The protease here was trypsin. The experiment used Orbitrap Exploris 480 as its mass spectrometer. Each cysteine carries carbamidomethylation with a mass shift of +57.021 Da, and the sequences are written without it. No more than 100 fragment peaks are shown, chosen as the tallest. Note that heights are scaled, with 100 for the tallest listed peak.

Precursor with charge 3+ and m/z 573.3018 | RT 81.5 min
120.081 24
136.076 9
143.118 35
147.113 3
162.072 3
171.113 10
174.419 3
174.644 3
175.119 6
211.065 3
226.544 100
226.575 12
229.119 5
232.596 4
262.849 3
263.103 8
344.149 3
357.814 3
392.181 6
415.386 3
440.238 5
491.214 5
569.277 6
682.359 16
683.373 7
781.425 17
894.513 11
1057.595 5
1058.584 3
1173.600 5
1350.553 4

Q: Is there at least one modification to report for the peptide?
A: None.

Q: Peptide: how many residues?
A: Its length is 15 residues.

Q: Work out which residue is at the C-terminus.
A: R (arginine).

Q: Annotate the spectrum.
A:
- 120.081: F immonium
- 136.076: Y immonium
- 143.118: a2
- 171.113: b2
- 175.119: y1
- 229.119: int. DL
- 263.103: int. FD
- 392.181: int. LDY
- 440.238: y4
- 491.214: int. FDLD
- 569.277: y5
- 682.359: y6
- 781.425: y7
- 894.513: y8
- 1057.595: y9

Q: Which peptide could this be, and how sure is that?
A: AVFDLDYLVIEGHAR (near certain)

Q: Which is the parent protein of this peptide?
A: Glycosyltransferase family 24 protein (FOMPIDRAFT_100935, S8DZ58, Fomitopsis schrenkii), residues 1115 to 1129.

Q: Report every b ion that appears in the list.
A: b2.

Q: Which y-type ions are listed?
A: y1, y4, y5, y6, y7, y8 and y9.

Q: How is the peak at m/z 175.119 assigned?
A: At m/z 175.119: y1, corresponding to the last residue (R), charge 1+.